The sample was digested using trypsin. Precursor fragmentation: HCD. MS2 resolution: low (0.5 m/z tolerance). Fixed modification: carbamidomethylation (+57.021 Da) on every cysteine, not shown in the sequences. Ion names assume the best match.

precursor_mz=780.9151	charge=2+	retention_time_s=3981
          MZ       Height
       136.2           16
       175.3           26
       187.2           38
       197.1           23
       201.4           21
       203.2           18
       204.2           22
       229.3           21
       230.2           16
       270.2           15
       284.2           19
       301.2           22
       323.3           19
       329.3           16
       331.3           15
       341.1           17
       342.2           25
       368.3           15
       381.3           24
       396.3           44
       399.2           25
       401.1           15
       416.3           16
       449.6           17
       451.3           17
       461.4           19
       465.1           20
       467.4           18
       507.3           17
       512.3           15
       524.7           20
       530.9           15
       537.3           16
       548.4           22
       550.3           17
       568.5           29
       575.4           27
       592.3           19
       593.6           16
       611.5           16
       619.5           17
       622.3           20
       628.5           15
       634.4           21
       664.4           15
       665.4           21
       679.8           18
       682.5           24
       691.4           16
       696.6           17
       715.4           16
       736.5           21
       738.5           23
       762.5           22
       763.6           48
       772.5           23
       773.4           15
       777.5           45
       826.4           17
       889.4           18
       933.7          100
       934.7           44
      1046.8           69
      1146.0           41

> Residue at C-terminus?
Arginine (R)

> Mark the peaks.
y1	175.3
b2	187.2
b3-H2O	270.2
b4-NH3	399.2
b4	416.3
y9++	467.4
y5	575.4
b6-NH3	611.5
b6	628.5
y7	777.5
y9	933.7
y9 13C	934.7
y10	1046.8
y11	1146.0

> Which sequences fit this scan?
1. GETQVLGVTTLGTER - very high, 99%

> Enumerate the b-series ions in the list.
b2, b4 and b6.

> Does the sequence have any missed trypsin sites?
Zero missed sites.

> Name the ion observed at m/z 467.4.
m/z 467.4 represents y9++, namely the last 9 residues (GVTTLGTER), charge 2+.